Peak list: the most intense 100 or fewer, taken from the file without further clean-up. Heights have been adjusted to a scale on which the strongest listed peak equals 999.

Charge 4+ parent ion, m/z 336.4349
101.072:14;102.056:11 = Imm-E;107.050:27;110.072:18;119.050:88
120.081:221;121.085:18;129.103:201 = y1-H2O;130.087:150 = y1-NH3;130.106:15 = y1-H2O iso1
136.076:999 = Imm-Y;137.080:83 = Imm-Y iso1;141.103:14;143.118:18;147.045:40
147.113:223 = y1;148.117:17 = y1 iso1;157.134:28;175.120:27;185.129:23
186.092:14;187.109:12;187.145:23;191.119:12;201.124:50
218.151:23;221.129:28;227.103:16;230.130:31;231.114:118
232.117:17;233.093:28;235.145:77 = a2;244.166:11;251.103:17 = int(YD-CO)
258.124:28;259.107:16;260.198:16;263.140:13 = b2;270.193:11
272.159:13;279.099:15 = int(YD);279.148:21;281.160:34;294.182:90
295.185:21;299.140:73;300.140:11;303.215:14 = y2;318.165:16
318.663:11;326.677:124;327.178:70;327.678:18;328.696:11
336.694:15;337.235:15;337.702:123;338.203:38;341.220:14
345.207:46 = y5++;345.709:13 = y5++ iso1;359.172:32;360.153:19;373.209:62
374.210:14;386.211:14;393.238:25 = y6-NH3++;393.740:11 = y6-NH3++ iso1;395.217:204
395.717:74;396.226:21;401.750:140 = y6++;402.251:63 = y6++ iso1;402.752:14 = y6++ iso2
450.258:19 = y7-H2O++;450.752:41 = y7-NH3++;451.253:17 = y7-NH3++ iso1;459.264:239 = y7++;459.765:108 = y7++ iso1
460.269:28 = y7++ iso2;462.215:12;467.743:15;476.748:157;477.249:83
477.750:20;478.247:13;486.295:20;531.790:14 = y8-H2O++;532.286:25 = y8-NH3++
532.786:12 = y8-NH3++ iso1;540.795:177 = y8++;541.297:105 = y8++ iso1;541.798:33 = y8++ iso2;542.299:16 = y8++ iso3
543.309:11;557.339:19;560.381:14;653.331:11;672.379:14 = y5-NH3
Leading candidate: VYYDLTRERK, probability 0.99
PTMs: none; Chemical formula: C60H95N17O18; Monoisotopic mass: 1341.7041 Da; Explained intensity: 54%; Protein match: 2-oxoglutarate dehydrogenase complex component E1 (OGDH, Q02218); Measured neutral mass: 1341.710 Da; Order taken from the database: V1-Y2, T6-E8

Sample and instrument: The analysed material came from Homo sapiens. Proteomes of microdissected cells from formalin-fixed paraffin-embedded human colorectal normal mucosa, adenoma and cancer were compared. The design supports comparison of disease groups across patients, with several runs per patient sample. Protease: trypsin. Ion dissociation was performed by HCD.